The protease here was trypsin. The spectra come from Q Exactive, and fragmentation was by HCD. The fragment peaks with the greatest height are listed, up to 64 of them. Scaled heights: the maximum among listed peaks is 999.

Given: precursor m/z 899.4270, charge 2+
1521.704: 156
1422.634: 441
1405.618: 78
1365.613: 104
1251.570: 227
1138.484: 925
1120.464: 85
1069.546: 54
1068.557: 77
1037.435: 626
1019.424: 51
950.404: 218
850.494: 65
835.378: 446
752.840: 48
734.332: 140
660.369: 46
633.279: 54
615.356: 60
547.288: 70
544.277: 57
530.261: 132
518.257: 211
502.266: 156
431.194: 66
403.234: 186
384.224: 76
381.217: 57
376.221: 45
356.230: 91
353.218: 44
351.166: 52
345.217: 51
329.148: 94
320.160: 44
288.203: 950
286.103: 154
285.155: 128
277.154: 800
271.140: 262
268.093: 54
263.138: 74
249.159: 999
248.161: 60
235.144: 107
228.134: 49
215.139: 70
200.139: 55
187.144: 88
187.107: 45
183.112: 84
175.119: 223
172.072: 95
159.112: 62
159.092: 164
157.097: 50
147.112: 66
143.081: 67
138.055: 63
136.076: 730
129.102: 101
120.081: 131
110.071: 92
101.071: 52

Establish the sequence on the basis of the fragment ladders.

The precursor is at m/z 899.4270, its charge is 2+, and its neutral mass is 1796.839 Da.

For the y series, read from the C-terminus and start from water plus a proton (19.018):
y1 175.119: +156.101 = R
y2 288.203: +113.084 = L/I
y3 403.234: +115.031 = D
y4 518.257: +115.023 = D
y5 633.279: +115.022 = D
y6 734.332: +101.053 = T
y7 835.378: +101.046 = T
y8 950.404: +115.026 = D
y9 1037.435: +87.031 = S
y10 1138.484: +101.049 = T
y11 1251.570: +113.086 = L/I
y12 1365.613: +114.043 = N
y13 1422.634: +57.021 = G
y14 1521.704: +99.070 = V
Final y -> MH+: 276.14 = a mass that would fit L/I + Y

The b-ion series, read from the N-terminus, with a start of 1.007 (one proton):
b2 277.154: +276.147 = a mass that would fit L/I + Y
b3 376.221: +99.067 = V
b5 547.288: +171.067 = a mass that would fit G + N
b6 660.369: +113.081 = L/I

What the steps support is <276.147>VGNLTSDTTDDDLR; they leave the rest open. I and L are not distinguished.

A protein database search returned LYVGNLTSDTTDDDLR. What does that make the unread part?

LY weighs 276.147, for the gap of 276.147.
The whole peptide comes to 1796.843 Da, against 1796.839 measured.

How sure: 0.99
What each peak is: 129.10: internal-VG-CO | 136.08: imm Y | 157.10: internal-VG | 172.07: internal-GN | 175.12: y1 | 187.14: internal-LT-CO | 200.14: internal-NL-CO | 215.14: internal-LT | 228.13: internal-NL | 235.14: internal-YV-CO | 249.16: a2 | 263.14: internal-YV | 271.14: internal-VGN | 277.15: b2 | 285.16: internal-GNL | 288.20: y2 | 320.16: internal-YVG | 376.22: b3 | 384.22: internal-VGNL | 403.23: y3 | 518.26: y4 | 530.26: b5-NH3 | 547.29: b5 | 633.28: y5 | 660.37: b6 | 734.33: y6 | 752.84: y14-NH3++ | 835.38: y7 | 950.40: y8 | 1019.42: y9-H2O | 1037.44: y9 | 1138.48: y10 | 1251.57: y11 | 1365.61: y12 | 1405.62: y13-NH3 | 1422.63: y13 | 1521.70: y14